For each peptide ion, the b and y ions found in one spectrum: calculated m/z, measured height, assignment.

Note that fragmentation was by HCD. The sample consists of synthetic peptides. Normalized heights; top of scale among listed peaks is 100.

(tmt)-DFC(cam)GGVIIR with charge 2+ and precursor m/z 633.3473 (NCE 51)
175.119(99) (y1+)
288.203(11) (y2+)
345.197(96) (b1+)
401.287(7) (y3+)
492.266(31) (b2+)
500.355(2) (y4+)
557.377(2) (y5+)
614.398(6) (y6+)
652.296(29) (b3+)
709.318(52) (b4+)
766.339(100) (b5+)
774.429(4) (y7+)
865.408(8) (b6+)
921.497(7) (y8+)

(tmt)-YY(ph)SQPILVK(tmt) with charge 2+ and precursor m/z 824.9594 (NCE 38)
376.276(100) (y1+)
393.234(42) (b1+)
475.344(50) (y2+)
588.428(53) (y3+)
636.263(22) (b2+)
701.512(8) (y4+)
723.295(18) (b3+)
798.565(84) (y5+)
851.354(84) (b4+)
926.624(4) (y6+)
948.407(7) (b5+)
1013.656(9) (y7+)
1061.491(25) (b6+)
1174.575(20) (b7+)
1256.685(6) (y8+)
1273.643(14) (b8+)

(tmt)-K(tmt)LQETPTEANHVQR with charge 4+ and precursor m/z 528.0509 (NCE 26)
175.119(16) (y1+)
270.156(44) (y4++)
294.218(4) (b1++)
303.178(32) (y2+)
327.178(20) (y5++)
350.760(4) (b2++)
362.696(48) (y6++)
402.246(56) (y3+)
414.789(12) (b3++)
427.217(4) (y7++)
479.310(24) (b4++)
526.268(16) (y9++)
529.834(68) (b5++)
539.305(40) (y4+)
569.986(48) (b11+++)
576.791(4) (y10++)
603.009(20) (b12+++)
628.884(32) (b7++)
645.695(20) (b13+++)
653.348(32) (y5+)
693.406(100) (b8++)
724.385(16) (y6+)
728.924(52) (b9++)
785.946(68) (b10++)
853.427(8) (y7+)
1051.528(4) (y9+)

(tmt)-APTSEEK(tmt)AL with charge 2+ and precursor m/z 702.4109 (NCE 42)
301.207(100) (b1+)
398.260(4) (b2+)
499.308(9) (b3+)
552.311(5) (y8++)
560.397(27) (y3+)
586.340(7) (b4+)
601.345(14) (b7++)
636.864(6) (b8++)
689.440(18) (y4+)
715.382(12) (b5+)
818.482(7) (y5+)
844.425(12) (b6+)
905.514(18) (y6+)
1006.562(12) (y7+)
1103.615(48) (y8+)

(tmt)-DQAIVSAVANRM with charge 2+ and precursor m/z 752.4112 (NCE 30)
150.058(2) (y1+)
306.159(8) (y2+)
345.197(100) (b1+)
420.202(7) (y3+)
424.226(4) (y8++)
473.256(43) (b2+)
491.239(12) (y4+)
544.293(55) (b3+)
590.308(7) (y5+)
657.377(54) (b4+)
661.345(9) (y6+)
677.886(48) (b11++)
748.377(26) (y7+)
756.445(31) (b5+)
843.477(11) (b6+)
847.445(25) (y8+)
914.514(15) (b7+)
960.530(14) (y9+)
1013.583(15) (b8+)
1031.567(14) (y10+)
1084.620(8) (b9+)
1159.625(23) (y11+)
1198.663(3) (b10+)

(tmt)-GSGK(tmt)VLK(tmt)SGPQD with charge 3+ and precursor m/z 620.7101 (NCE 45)
134.045(12) (y1+)
262.103(32) (y2+)
287.192(55) (b1+)
359.156(100) (y3+)
374.224(36) (b2+)
394.755(68) (b4++)
416.178(25) (y4+)
431.245(34) (b3+)
444.289(74) (b5++)
500.831(74) (b6++)
503.210(14) (y5+)
679.460(9) (b7++)
722.976(12) (b8++)
751.487(7) (b9++)
787.469(21) (y11++)
788.503(52) (b4+)
860.468(28) (y6+)
887.571(32) (b5+)
973.552(25) (y7+)
1000.656(22) (b6+)
1072.620(15) (y8+)

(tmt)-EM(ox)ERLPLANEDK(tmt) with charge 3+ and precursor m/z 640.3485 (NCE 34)
376.276(100) (y1+)
396.200(20) (b4++)
491.303(40) (y2+)
620.345(20) (y3+)
642.877(20) (y9++)
734.388(40) (y4+)
772.385(20) (b11++)
805.425(20) (y5+)

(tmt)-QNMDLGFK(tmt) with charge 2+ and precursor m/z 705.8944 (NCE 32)
358.229(43) (b1+)
376.276(43) (y1+)
472.272(29) (b2+)
580.366(43) (y3+)
603.312(14) (b3+)
693.450(86) (y4+)
718.339(100) (b4+)
808.477(29) (y5+)
831.423(14) (b5+)
888.445(14) (b6+)
939.517(14) (y6+)
1035.513(29) (b7+)
1053.560(43) (y7+)

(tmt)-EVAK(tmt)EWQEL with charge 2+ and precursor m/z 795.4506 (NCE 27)
132.102(1) (y1+)
359.213(20) (b1+)
389.203(3) (y3+)
443.792(12) (b4++)
458.281(13) (b2+)
508.313(31) (b5++)
529.318(7) (b3+)
575.282(2) (y4+)
601.353(27) (b6++)
665.382(73) (b7++)
729.903(100) (b8++)
886.576(3) (b4+)
1015.619(4) (b5+)
1061.583(4) (y6+)
1132.620(7) (y7+)
1201.698(3) (b6+)
1231.688(8) (y8+)

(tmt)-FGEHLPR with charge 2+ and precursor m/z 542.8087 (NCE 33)
175.119(36) (y1+)
272.172(48) (y2+)
350.684(42) (b4++)
377.239(22) (b1+)
385.256(12) (y3+)
407.226(15) (b5++)
434.260(8) (b2+)
455.753(3) (b6++)
522.315(87) (y4+)
563.303(100) (b3+)
651.357(4) (y5+)
700.362(89) (b4+)
708.379(29) (y6+)
813.446(75) (b5+)
910.498(13) (b6+)

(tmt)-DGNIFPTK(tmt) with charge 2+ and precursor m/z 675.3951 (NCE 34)
345.197(41) (b1+)
376.276(28) (y1+)
402.219(7) (b2+)
477.323(7) (y2+)
516.262(47) (b3+)
574.376(100) (y3+)
629.346(47) (b4+)
721.445(40) (y4+)
776.414(47) (b5+)
834.529(5) (y5+)
873.467(1) (b6+)
948.572(2) (y6+)
974.514(3) (b7+)
1005.593(12) (y7+)

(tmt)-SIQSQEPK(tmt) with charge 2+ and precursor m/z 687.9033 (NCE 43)
317.202(53) (b1+)
376.276(16) (y1+)
430.286(29) (b2+)
473.328(100) (y2+)
558.345(26) (b3+)
602.371(11) (y3+)
645.377(14) (b4+)
773.435(23) (b5+)
817.462(10) (y5+)
902.478(28) (b6+)
945.520(7) (y6+)

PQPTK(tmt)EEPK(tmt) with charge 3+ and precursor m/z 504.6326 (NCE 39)
226.119(21) (b2+)
237.168(2) (y2++)
376.276(4) (y1+)
473.328(26) (y2+)
544.839(6) (y5++)
595.363(7) (y6++)
602.371(3) (y3+)
643.890(100) (y7++)
707.919(1) (y8++)
731.414(3) (y4+)